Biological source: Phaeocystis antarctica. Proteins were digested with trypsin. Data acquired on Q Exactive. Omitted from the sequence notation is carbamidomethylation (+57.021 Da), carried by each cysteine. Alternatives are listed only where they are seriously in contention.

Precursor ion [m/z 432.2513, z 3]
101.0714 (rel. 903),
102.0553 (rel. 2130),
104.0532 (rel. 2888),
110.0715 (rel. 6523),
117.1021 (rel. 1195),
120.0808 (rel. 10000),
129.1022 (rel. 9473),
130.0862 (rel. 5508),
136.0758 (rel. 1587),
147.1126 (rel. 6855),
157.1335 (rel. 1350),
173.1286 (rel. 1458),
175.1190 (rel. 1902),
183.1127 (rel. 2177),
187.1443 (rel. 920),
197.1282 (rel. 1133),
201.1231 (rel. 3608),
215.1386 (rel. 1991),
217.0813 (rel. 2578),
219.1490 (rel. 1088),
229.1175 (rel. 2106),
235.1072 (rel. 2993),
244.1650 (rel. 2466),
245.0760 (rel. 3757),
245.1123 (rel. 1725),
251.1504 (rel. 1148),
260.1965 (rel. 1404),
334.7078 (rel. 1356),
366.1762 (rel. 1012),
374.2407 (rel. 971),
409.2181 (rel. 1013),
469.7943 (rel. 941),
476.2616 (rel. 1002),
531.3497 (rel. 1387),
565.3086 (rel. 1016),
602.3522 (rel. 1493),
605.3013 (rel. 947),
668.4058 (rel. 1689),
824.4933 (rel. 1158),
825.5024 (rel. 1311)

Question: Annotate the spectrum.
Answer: y1-18 129.1022 | y1 147.1126 | imm(H) 110.0715 | y1-17 130.0862 | a2 201.1231 | imm(E) 102.0553 | b2 229.1175 | y6 668.4058 | y2 260.1965 | y5 531.3497 | y6(2+) 334.7078 | y8 824.4933 | int. HSIA 409.2181

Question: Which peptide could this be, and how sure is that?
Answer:
#1 LDELGVHSIAIK, 0.99